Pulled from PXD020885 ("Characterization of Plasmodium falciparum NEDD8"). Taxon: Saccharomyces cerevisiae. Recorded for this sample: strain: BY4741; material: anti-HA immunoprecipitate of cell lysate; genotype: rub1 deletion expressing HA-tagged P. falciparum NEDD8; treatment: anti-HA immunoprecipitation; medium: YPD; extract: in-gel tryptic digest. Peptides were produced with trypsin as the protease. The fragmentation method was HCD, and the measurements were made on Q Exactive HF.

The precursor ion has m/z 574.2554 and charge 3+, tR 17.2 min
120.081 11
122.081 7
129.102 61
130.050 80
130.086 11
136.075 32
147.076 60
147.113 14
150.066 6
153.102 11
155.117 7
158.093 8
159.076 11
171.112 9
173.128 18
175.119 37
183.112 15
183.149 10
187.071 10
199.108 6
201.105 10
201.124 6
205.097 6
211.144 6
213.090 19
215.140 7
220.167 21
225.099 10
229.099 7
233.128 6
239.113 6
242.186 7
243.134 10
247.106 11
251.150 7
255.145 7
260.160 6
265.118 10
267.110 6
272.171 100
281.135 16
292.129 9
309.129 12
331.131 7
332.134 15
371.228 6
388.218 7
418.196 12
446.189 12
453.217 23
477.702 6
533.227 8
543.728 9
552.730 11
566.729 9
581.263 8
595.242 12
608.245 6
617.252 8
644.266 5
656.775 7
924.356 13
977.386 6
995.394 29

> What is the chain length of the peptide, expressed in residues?
Number of residues: 16.

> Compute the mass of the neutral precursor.
1719.744 Da. Working: subtract the proton mass 1.00728 from the m/z, then multiply by 3.

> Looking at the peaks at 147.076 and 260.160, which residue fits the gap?
Gap 113.084: leucine or isoleucine (L/I), residue mass 113.084.

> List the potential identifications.
GGGHHSFEDAHTPMLQ
Estimated confidence: secure, 99%
Close rivals: none found

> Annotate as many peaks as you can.
147.076,y1
260.160,y2
309.129,b4
446.189,b5
924.356,b9
995.394,b10
566.729,b11++
617.252,b12++
130.050,y1-NH3
243.134,y2-NH3
977.386,b10-H2O
608.245,b12-H2O++
656.775,b13-H2O++
281.135,a4
418.196,a5
120.081,Imm-F

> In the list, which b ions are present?
b4, b5, b9, b10, b11 and b12.

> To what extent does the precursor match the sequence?
Referenced to the computed m/z of 574.2547, the error is +1.2 ppm.

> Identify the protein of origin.
Fatty acid synthase subunit beta (FAS1, P07149), residues 737 to 752.